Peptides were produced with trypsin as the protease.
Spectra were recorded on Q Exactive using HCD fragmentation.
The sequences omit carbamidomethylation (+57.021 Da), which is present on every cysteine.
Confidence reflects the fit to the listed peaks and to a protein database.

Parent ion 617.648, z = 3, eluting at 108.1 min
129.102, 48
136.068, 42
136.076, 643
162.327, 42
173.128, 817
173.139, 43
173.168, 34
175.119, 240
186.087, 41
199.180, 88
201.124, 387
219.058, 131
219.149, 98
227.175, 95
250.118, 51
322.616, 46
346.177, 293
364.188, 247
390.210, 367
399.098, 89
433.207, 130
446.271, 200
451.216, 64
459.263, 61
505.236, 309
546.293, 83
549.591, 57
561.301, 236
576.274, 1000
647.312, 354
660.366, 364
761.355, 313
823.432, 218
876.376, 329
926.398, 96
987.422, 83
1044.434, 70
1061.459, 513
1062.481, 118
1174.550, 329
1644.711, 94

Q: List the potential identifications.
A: SIYSLILGQDNAADQSR (prob. 99%)

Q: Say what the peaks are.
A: 175.119 = y1, 390.210 = y3, 505.236 = y4, 576.274 = y5, 647.312 = y6, 761.355 = y7, 876.376 = y8, 1061.459 = y10, 1174.550 = y11, 201.124 = b2, 364.188 = b3, 451.216 = b4, 987.422 = y9-NH3, 1044.434 = y10-NH3, 346.177 = b3-H2O, 433.207 = b4-H2O, 546.293 = b5-H2O, 173.128 = a2, 186.087 = int. GQ, 199.180 = int. LI-CO, 227.175 = int. LI, 136.076 = Y immonium